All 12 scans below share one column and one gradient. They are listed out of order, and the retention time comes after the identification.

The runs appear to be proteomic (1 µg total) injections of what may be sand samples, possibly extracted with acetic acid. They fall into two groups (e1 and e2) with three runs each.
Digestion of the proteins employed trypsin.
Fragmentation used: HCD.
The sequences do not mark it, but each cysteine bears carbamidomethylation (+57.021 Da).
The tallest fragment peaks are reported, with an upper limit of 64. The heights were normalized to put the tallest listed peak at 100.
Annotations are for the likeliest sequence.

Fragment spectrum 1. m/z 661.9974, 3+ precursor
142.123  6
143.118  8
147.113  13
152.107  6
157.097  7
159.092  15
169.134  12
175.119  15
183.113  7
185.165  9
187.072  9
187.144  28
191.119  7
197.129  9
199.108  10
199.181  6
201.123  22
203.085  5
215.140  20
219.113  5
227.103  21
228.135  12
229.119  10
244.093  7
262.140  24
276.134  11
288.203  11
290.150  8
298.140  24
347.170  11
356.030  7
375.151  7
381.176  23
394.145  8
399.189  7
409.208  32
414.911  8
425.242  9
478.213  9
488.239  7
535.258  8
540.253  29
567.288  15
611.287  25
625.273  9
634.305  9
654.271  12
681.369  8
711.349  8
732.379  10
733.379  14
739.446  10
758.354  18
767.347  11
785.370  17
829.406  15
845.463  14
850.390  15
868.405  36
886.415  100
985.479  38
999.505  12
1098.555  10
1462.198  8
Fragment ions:
y1	147.113
y2	262.140
y3	409.208
y4	540.253
y5	611.287
y6	758.354
y9	985.479
b2	215.140
b5	488.239
b8	785.370
b9	886.415
b10	999.505
b2-H2O	197.129
b9-H2O	868.405
a2	187.144
internal-VG	157.097
internal-AF-CO	191.119
internal-PE-CO	199.108
internal-AM	203.085
internal-AF	219.113
internal-PE	227.103
internal-VGA	228.135
internal-GAF	276.134
internal-AFA	290.150
internal-PEA	298.140
internal-GAFA	347.170
internal-TGTD	375.151
internal-MFD	394.145
internal-PEAT	399.189
Best hit: LTGTDPEATIVGAFAMFDK (99%)
tR = 86.8 min

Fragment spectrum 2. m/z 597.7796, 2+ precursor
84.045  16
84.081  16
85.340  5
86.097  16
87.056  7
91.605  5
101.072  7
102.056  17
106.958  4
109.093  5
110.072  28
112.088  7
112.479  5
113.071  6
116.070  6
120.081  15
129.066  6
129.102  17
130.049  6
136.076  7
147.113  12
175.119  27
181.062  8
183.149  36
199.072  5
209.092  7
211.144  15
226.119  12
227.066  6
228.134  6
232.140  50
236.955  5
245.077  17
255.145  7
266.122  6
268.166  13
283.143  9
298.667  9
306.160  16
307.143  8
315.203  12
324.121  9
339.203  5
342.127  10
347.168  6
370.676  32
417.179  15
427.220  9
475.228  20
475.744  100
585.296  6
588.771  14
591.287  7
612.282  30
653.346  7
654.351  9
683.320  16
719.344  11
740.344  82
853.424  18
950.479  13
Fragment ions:
y1	175.119
y2	232.140
y3	347.168
y4	475.228
y5	612.282
y6	683.320
y7	740.344
y7(2+)	370.676
y8	853.424
y8(2+)	427.220
y9	950.479
y9(2+)	475.744
b2	245.077
b3	342.127
b2-H2O	227.066
b3-H2O	324.121
a1	102.056
prec-H2O(2+)	588.771
internal-GA	129.066
internal-PL-CO	183.149
internal-PL	211.144
internal-PLG	268.166
internal-PLGA	339.203
immonium E-H2O	84.045
immonium L/I	86.097
immonium Q	101.072
immonium H	110.072
immonium R-NH3	112.088
Best hit: EDPLGAHQDGR (99%)
tR = 12.7 min

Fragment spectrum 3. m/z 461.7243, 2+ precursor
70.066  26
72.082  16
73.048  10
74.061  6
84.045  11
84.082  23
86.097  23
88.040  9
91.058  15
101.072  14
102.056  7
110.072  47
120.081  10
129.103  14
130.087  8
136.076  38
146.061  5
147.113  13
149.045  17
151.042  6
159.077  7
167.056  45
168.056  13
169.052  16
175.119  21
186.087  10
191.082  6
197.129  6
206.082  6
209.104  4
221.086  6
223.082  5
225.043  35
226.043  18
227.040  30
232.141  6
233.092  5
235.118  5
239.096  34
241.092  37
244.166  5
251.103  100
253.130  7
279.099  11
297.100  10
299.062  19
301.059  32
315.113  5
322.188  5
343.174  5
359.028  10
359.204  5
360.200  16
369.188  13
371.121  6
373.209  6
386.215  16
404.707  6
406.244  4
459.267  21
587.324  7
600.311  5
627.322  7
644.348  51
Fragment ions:
y1	175.119
y2	232.141
y3	360.200
y4	459.267
y5	587.324
y6	644.348
b2	279.099
y3-NH3	343.174
y6-NH3	627.322
a1	88.040
a2	251.103
immonium V	72.082
immonium Q-NH3	84.045
immonium Q	101.072
immonium Y	136.076
Best hit: DYGQVQGR (99%)
tR = 11.7 min

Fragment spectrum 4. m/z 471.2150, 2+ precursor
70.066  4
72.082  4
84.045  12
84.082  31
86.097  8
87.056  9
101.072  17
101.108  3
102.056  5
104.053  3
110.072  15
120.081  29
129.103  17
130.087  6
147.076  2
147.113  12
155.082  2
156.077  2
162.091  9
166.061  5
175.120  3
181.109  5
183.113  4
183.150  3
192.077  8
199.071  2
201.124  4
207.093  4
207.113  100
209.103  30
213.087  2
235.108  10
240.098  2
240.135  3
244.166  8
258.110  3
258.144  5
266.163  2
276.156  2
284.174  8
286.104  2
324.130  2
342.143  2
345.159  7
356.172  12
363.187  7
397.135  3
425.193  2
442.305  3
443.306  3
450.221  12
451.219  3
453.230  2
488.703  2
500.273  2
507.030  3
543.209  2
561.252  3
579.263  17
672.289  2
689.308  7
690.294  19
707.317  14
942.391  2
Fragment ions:
y1	147.113
y2	276.156
y3	363.187
y4	450.221
y5	579.263
y6	707.317
b2	235.108
y1-H2O	129.103
y1-NH3	130.087
y2-H2O	258.144
y5-H2O	561.252
y6-H2O	689.308
y6-NH3	690.294
b3-H2O	345.159
a2	207.113
internal-QE-H2O	240.098
internal-QE	258.110
immonium E-H2O	84.045
immonium K-NH3	84.082
immonium Q	101.072
immonium K	101.108
immonium E	102.056
immonium F	120.081
Best hit: SFQESSEK (99%)
tR = 8.6 min

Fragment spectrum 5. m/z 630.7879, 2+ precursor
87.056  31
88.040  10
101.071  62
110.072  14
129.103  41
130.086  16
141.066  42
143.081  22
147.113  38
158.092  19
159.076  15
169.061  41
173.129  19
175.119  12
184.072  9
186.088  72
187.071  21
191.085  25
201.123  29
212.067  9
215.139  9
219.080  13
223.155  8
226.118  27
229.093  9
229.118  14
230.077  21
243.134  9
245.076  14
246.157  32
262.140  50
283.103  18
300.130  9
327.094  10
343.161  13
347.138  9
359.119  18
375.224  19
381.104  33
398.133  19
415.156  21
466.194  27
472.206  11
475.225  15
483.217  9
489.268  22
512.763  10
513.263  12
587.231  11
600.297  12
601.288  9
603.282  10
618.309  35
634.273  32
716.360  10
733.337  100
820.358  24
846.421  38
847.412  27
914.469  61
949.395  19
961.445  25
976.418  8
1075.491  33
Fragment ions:
y1	147.113
y2	262.140
y3	375.224
y4	489.268
y5	618.309
y6	733.337
y7	846.421
y8	961.445
y9	1075.491
b2	186.088
b3	300.130
b4	415.156
y1-H2O	129.103
y1-NH3	130.086
y5-H2O	600.297
y5-NH3	601.288
b2-NH3	169.061
b3-NH3	283.103
b4-NH3	398.133
a2	158.092
internal-DI-CO	201.123
internal-NN	229.093
internal-DI	229.118
internal-ND	230.077
internal-DE	245.076
internal-NDI	343.161
internal-DEN	359.119
internal-IDEN	472.206
immonium N	87.056
immonium D	88.040
Best hit: ANNDIDENLDK (99%)
tR = 19.3 min

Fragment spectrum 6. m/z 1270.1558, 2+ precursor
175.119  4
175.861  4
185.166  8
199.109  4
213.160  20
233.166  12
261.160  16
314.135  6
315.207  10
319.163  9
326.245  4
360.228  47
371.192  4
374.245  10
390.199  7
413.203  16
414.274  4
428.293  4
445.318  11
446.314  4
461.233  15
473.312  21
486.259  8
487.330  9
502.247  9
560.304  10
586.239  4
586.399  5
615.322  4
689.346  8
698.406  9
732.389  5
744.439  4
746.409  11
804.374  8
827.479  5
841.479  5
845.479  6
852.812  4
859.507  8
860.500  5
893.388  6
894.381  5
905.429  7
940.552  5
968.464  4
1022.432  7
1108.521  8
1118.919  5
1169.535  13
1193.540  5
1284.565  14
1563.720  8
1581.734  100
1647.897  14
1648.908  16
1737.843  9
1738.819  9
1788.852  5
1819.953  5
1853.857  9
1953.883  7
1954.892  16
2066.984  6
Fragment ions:
y3	319.163
y4	390.199
y5	461.233
y6	560.304
y7	689.346
y8	804.374
y9	905.429
y11	1169.535
y12	1284.565
y15	1581.734
y17	1737.843
y19	1953.883
y20	2066.984
b2	213.160
b3	360.228
b4	473.312
b5	586.399
y15-H2O	1563.720
b8-H2O	841.479
b9-H2O	940.552
a2	185.166
a4	445.318
internal-PT	199.109
internal-LF-CO	233.166
internal-LF	261.160
internal-EVAA	371.192
internal-LFI	374.245
internal-PTVD	413.203
internal-LFIL	487.330
y19+i	1954.892
Best hit: VLFILTDGVPTVDTYTDEVAAGDK (90%)
tR = 76.2 min

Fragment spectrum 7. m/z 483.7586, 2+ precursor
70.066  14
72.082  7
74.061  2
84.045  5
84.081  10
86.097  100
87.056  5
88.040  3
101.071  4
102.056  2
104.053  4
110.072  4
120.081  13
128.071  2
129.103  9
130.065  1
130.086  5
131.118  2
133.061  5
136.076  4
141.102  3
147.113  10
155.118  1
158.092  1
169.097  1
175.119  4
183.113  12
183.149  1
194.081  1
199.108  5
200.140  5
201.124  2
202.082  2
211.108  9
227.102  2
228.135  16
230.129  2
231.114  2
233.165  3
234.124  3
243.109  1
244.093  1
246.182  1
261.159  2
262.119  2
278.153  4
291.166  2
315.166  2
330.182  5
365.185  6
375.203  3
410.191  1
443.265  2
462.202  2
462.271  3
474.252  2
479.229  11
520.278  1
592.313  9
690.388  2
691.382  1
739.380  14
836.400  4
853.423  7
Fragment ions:
y1	147.113
y2	278.153
y3	365.185
y4	479.229
y5	592.313
y6	739.380
y7	853.423
b2	228.135
b3	375.203
y1-H2O	129.103
y1-NH3	130.086
y4-NH3	462.202
y4-H2O(2+)	231.114
y7-NH3	836.400
b2-NH3	211.108
a2	200.140
internal-NS	202.082
internal-FL-CO	233.165
internal-NF-CO	234.124
internal-FL	261.159
internal-NF	262.119
internal-LNS	315.166
immonium K-NH3	84.081
immonium L/I	86.097
immonium N	87.056
immonium M	104.053
immonium F	120.081
Best hit: LNFLNSMK (99%)
tR = 43.9 min

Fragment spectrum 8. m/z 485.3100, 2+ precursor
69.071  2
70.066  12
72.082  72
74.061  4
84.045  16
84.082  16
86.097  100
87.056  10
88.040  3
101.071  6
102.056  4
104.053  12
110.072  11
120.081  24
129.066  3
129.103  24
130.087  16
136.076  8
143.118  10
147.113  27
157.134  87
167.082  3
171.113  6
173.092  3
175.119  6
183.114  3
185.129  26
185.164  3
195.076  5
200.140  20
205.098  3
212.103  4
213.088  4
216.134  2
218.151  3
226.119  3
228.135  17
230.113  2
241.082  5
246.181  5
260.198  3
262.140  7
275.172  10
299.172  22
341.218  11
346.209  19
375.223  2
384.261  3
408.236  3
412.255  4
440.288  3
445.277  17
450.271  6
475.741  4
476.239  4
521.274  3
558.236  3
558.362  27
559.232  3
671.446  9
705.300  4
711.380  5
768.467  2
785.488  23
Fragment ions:
y1	147.113
y2	218.151
y3	275.172
y4	346.209
y5	445.277
y6	558.362
y7	671.446
y8	785.488
b2	185.129
b3	299.172
b4	412.255
y1-H2O	129.103
y1-NH3	130.087
y2-H2O	200.140
y8-NH3	768.467
a2	157.134
a4	384.261
internal-AG-CO	101.071
internal-AG	129.066
internal-VA-CO	143.118
internal-VA	171.113
internal-IN	228.135
internal-INI	341.218
internal-NIIV	440.288
immonium V	72.082
immonium K-NH3	84.082
immonium L/I	86.097
immonium N	87.056
Best hit: AINIIVAGAK (99%)
tR = 34.1 min

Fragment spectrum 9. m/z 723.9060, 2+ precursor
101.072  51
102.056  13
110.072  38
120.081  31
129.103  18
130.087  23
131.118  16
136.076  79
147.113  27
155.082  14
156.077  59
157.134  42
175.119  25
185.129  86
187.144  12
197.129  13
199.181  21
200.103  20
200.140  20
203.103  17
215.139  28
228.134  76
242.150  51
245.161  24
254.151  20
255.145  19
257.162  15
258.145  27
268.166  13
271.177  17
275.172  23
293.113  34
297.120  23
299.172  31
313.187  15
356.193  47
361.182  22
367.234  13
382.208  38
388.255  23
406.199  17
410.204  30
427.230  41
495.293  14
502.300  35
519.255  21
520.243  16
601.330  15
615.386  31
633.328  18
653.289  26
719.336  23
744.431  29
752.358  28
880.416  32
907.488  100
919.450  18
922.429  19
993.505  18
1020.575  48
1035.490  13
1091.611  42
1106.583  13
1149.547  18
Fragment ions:
y1	147.113
y2	275.172
y3	388.255
y4	502.300
y5	615.386
y6	744.431
y7	907.488
y8	1020.575
y9	1091.611
b3	228.134
b4	356.193
b5	427.230
y1-H2O	129.103
y1-NH3	130.087
y2-H2O	257.162
y2-NH3	258.145
y10-H2O(2+)	601.330
b5-NH3	410.204
a3	200.140
internal-GLQ	299.172
internal-LQA	313.187
internal-IYE	406.199
internal-YELN	520.243
immonium Q	101.072
immonium E	102.056
immonium Y	136.076
Best hit: GGLQAIYELNLQK (99%)
tR = 56.0 min

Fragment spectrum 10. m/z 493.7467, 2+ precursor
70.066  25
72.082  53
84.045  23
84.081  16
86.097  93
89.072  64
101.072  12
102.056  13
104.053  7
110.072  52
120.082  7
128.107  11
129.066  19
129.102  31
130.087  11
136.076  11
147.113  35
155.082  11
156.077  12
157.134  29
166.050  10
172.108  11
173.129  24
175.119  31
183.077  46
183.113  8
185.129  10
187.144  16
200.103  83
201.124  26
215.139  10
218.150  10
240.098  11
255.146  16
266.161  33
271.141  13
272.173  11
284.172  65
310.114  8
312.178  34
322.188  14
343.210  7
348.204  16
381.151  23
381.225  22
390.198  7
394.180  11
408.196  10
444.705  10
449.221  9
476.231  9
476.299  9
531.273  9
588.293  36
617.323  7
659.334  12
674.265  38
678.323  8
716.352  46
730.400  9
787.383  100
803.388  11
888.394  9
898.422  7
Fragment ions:
y1	175.119
y2	272.173
y3	343.210
y5	531.273
y6	588.293
y7	659.334
y8	716.352
y9	787.383
b2	200.103
b3	271.141
y2-NH3	255.146
y10-NH3	898.422
b2-NH3	183.077
a2	172.108
immonium P	70.066
immonium Q-NH3	84.045
immonium Q	101.072
immonium M	104.053
Best hit: AQAGAGGMAPR (99%)
tR = 10.2 min

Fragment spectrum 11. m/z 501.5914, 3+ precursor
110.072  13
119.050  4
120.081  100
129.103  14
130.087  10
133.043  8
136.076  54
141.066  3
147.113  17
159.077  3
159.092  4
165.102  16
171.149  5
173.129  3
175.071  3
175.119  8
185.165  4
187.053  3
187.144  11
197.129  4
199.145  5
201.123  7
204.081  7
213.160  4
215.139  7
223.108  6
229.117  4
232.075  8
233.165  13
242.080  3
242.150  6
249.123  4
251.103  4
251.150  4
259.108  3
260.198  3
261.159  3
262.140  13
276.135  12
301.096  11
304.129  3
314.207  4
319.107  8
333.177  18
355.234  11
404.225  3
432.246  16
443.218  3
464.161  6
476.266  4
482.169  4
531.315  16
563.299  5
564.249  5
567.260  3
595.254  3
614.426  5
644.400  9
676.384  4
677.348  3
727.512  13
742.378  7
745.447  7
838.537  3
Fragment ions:
y1	147.113
y2	262.140
y3	333.177
y4	432.246
y5	531.315
y6	644.400
y7	745.447
b2	232.075
b3	319.107
b4	482.169
b5	595.254
y1-H2O	129.103
y1-NH3	130.087
b3-H2O	301.096
b4-H2O	464.161
a1	133.043
a2	204.081
a5	567.260
internal-TLV	314.207
immonium Y	136.076
Best hit: CASYLYTLVVADK (99%)
tR = 59.0 min

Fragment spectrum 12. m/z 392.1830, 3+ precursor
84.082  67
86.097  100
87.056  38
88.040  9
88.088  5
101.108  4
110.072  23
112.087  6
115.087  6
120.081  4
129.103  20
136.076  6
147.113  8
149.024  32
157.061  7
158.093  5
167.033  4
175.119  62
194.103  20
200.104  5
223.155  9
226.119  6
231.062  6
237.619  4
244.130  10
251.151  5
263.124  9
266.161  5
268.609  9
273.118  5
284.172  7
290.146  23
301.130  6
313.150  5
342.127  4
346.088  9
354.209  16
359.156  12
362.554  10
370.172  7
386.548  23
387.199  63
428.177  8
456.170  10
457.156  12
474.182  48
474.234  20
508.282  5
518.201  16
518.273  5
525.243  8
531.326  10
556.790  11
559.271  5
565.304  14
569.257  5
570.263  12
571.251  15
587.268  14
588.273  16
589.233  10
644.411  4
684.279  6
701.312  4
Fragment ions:
y1	175.119
y2	290.146
y3	387.199
y3(2+)	194.103
y4	474.234
y4(2+)	237.619
y5	588.273
b2	244.130
b3	359.156
b4	474.182
b5	587.268
b6	701.312
y1-NH3	158.093
y2-NH3	273.118
y3-NH3	370.172
y5-H2O	570.263
y5-NH3	571.251
b2-H2O	226.119
b3-NH3	342.127
b4-H2O	456.170
b4-NH3	457.156
b5-H2O	569.257
b6-NH3	684.279
a1	101.108
a5	559.271
internal-DD	231.062
internal-DDD	346.088
immonium K-NH3	84.082
immonium L/I	86.097
immonium N	87.056
immonium D	88.040
immonium R-NH3	112.087
Best hit: KDDDLNSPDR (99%)
tR = 8.6 min